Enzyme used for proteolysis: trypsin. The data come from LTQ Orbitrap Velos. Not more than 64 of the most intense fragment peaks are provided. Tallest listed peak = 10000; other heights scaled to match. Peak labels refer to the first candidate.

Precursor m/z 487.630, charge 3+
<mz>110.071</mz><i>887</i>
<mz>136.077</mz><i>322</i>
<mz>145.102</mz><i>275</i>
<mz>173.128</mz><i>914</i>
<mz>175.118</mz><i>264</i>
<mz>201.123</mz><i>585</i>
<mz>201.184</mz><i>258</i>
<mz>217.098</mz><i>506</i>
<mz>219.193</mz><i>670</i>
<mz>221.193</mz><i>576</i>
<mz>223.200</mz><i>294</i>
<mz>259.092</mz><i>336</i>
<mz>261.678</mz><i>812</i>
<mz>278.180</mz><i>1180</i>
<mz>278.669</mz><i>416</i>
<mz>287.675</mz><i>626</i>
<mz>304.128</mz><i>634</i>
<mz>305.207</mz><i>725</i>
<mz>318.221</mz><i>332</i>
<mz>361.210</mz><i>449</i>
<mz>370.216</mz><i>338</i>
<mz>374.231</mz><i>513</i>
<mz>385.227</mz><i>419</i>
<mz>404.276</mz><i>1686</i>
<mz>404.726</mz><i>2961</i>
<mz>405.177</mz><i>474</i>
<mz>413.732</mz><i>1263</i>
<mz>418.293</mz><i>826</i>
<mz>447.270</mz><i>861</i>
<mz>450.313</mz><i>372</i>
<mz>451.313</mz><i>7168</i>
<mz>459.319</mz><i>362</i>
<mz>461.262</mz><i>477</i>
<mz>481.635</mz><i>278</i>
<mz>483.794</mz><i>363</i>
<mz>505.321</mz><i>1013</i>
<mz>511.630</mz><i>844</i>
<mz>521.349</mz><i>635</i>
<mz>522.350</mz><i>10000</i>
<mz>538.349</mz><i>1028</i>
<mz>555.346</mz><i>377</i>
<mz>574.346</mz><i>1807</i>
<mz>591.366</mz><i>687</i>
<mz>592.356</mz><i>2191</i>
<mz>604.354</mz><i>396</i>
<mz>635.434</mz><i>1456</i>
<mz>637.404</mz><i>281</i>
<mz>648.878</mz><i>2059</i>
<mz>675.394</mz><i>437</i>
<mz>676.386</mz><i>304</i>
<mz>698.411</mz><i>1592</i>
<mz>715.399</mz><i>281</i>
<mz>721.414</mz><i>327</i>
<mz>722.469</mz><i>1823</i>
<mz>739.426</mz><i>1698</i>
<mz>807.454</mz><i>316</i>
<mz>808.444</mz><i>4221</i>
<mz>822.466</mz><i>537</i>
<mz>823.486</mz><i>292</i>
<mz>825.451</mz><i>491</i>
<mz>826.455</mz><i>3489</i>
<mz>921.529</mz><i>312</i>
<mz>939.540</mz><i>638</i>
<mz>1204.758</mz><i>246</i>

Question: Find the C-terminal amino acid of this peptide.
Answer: Lysine [K].

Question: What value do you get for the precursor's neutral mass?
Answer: 1459.868 Da, where the mass equals 3 times (m/z − 1.00728).

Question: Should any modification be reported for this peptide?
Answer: Yes. The peptide carries the following: an iTRAQ 8-plex tag on the N-terminus and an iTRAQ 8-plex tag on K8.

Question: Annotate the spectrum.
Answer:
173.128 internal SL-CO
201.123 internal SL
261.678 y2++
318.221 y3++
404.276 b1
451.313 y1
481.635 precursor-H2O+++
505.321 b2
522.350 y2
574.346 b3-H2O
592.356 b3
635.434 y3
721.414 b4-H2O
722.469 y4
739.426 b4
808.444 b5-H2O
826.455 b5
921.529 b6-H2O
939.540 b6

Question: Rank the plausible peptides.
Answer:
1. [+304.2054]-VTSFSLAK[+304.2054]	probable

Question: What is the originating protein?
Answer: Tic22-like protein (PTTT1_LOCUS9212, A0A8J9T7E1), residues 151 to 158.

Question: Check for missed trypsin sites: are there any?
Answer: None present.

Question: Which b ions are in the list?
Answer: b1, b2, b3, b4, b5 and b6.

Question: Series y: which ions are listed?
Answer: y1, y2, y3 and y4.